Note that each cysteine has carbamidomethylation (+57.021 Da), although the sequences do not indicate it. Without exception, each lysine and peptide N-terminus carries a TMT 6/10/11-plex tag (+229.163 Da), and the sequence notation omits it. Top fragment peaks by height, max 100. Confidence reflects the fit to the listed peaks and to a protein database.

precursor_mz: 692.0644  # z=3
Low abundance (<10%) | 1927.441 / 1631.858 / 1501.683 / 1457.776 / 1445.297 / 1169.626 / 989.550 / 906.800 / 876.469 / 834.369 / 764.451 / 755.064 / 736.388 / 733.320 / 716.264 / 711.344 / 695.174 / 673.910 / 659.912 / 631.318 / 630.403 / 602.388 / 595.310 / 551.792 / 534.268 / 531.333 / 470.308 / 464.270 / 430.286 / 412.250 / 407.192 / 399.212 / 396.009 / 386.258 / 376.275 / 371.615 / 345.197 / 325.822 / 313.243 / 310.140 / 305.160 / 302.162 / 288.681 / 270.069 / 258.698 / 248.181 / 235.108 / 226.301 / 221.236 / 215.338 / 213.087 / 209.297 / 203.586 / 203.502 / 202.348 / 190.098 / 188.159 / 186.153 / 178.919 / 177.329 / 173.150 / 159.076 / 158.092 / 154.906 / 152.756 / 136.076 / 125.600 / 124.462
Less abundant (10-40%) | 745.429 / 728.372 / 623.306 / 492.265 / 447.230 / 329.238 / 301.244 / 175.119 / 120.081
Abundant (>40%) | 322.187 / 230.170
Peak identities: 175.119 [y1], 322.187 [y2], 534.268 [y4], 631.318 [y5], 728.372 [y6], 329.238 [b1], 430.286 [b2], 531.333 [b3], 630.403 [b4], 745.429 [b5], 876.469 [b6], 989.550 [b7], 673.910 [b8^2+], 158.092 [y1-NH3], 305.160 [y2-NH3], 711.344 [y6-NH3], 301.244 [a1], 213.087 [internal PD], 310.140 [internal PPD], 407.192 [internal PPPD], 602.388 [internal MLK], 120.081 [Imm-F], 230.170 [intact tag]
Hits:
  VTTVDMLKPPPDFR (very strong)
Molecular formula: C89[13C]8H158N20[15N]2O25S | Calculated mass: 2073.1698 Da | Mass error: +0.7 ppm | Bond coverage: 12 of 13 | Order taken from the database: P11-D12

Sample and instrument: Digestion was done with trypsin. Data were collected on Q Exactive HF. Fragment m/z values are singly charged equivalents where a charge could be assigned, and as recorded otherwise.